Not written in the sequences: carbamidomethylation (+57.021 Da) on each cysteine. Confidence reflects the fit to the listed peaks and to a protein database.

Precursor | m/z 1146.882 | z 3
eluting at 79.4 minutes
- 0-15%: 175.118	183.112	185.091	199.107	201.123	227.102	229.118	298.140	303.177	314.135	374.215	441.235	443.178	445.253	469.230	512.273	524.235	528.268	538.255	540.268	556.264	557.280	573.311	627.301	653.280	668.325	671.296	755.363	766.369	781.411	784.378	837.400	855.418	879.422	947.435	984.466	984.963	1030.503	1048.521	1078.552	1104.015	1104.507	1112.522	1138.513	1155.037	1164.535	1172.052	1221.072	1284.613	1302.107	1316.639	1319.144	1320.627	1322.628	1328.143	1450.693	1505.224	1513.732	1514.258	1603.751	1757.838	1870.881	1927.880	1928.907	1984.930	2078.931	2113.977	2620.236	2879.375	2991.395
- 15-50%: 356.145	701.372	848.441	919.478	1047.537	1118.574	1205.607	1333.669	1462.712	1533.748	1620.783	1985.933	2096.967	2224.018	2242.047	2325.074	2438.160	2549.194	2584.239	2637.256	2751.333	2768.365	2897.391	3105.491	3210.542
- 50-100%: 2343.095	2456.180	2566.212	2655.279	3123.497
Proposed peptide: EVSPEELAQLTQQGGNHSAEQSAQAFQQAAQR
Confidence in the match: 99%
Elemental formula: C142H224N46O54; Theoretical neutral mass: 3437.6196 Da; Intensity explained: 88%; Backbone bonds with an ion: 29 of 31; Order not fixed by the main ion series: E1-V2, G15-N16
Ion assignments:
y1: 175.118
internal SP: 185.091
internal PE-CO: 199.107
a2: 201.123
internal PE: 227.102
b2: 229.118
b3-H2O: 298.140
y2: 303.177
internal SPE: 314.135
internal PEE: 356.145
y3: 374.215
internal SPEE: 443.178
y4: 445.253
internal PEEL: 469.230
b5-H2O: 524.235
internal PEELA: 540.268
y5: 573.311
b6-H2O: 653.280
internal PEELAQ: 668.325
b6: 671.296
y6: 701.372
b7-H2O: 766.369
b7: 784.378
b8-H2O: 837.400
y7: 848.441
b8: 855.418
y16^2: 879.422
y8: 919.478
y19-H2O^2: 984.466
y19-NH3^2: 984.963
y9-NH3: 1030.503
y9: 1047.537
b10-H2O: 1078.552
y21-H2O^2: 1112.522
y10: 1118.574
y22^2: 1172.052
y11: 1205.607
y12-NH3: 1316.639
y25-H2O^2: 1319.144
y25^2: 1328.143
y12: 1333.669
y13: 1462.712
y28-NH3^2: 1505.224
y28^2: 1513.732
y14: 1533.748
y15-NH3: 1603.751
y15: 1620.783
y16: 1757.838
y18: 1928.907
y19: 1985.933
y20-NH3: 2096.967
y20: 2113.977
y21-H2O: 2224.018
y21: 2242.047
y22-H2O: 2325.074
y22: 2343.095
y23-H2O: 2438.160
y23: 2456.180
y24-H2O: 2566.212
y24: 2584.239
y25-H2O: 2637.256
y25: 2655.279
y26-NH3: 2751.333
y26: 2768.365
y27-H2O: 2879.375
y27: 2897.391
y29-H2O: 3105.491
y29: 3123.497
y30: 3210.542

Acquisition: The analysed material came from Staphylococcus aureus. Digestion: trypsin. MS instrument: Orbitrap Fusion Lumos.